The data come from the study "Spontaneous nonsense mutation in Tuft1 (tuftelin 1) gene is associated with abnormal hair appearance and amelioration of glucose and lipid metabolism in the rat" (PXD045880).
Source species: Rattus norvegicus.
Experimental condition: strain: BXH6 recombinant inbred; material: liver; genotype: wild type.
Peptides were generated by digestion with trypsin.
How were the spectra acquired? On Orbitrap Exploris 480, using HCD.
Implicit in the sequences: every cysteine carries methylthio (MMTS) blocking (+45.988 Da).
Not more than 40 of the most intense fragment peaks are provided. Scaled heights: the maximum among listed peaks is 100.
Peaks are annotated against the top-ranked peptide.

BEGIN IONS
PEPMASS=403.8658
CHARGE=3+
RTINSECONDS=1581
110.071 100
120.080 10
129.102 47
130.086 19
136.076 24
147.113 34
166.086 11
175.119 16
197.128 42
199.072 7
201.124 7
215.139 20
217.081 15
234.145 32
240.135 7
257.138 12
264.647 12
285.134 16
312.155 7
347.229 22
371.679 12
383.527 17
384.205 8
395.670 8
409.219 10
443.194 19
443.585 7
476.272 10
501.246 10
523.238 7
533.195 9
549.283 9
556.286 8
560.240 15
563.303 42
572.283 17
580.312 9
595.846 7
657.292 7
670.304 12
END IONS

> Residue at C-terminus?
Arginine (R).

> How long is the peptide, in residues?
9 residues.

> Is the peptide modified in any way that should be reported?
No, there is none to report.

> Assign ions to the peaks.
175.119 = y1 +R | 409.219 = y3 +AY | 572.283 = y4 +Y | 501.246 = b4 | 110.071 = imm(H) | 136.076 = imm(Y)

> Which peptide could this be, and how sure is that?
HSLYHYAYR, probability 98%

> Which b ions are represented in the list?
b4.

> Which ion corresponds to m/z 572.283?
The peak at m/z 572.283 is the ion y4, which here means the last 4 residues (YAYR), charge 1+.

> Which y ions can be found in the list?
y1, y3 and y4.